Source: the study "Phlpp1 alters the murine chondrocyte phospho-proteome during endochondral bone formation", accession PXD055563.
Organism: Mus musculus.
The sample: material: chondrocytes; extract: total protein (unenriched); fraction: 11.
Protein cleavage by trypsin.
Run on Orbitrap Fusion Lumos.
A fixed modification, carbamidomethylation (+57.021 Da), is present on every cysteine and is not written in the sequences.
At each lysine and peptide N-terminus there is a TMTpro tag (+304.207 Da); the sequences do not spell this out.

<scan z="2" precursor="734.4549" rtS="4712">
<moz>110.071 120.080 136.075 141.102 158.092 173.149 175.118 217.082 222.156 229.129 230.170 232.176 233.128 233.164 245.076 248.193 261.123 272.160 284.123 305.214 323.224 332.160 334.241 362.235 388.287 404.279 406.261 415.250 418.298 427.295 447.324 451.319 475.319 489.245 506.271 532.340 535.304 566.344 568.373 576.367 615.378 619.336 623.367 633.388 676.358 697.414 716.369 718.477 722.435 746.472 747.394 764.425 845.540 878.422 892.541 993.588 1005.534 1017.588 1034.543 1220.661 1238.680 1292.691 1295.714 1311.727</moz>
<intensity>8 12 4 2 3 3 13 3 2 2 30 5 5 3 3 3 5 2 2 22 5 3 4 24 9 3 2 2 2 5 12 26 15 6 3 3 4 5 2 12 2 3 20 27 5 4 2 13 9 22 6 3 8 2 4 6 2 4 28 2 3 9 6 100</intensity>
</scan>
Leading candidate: GITGIVGDK 99%
Mods: only the fixed ones; Formula: C53[13C]14H116N12[15N]4O19; Error: -0.1 ppm; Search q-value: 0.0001; Protein: Collagen alpha-1(IX) chain (Col9a1, Q05722); Protein's organism: Mus musculus; Neutral mass: 1466.895 Da
Labelled peaks:
272.160,ITG internal
305.214,whole tag
334.241,a(1)
362.235,b(1)
447.324,a(2)
451.319,y(1)
475.319,b(2)
566.344,y(2)
576.367,b(3)
615.378,b(4)-H2O
623.367,y(3)
633.388,b(4)
718.477,a(5)
722.435,y(4)
746.472,b(5)
845.540,b(6)
892.541,y(6)
993.588,y(7)
1017.588,b(8)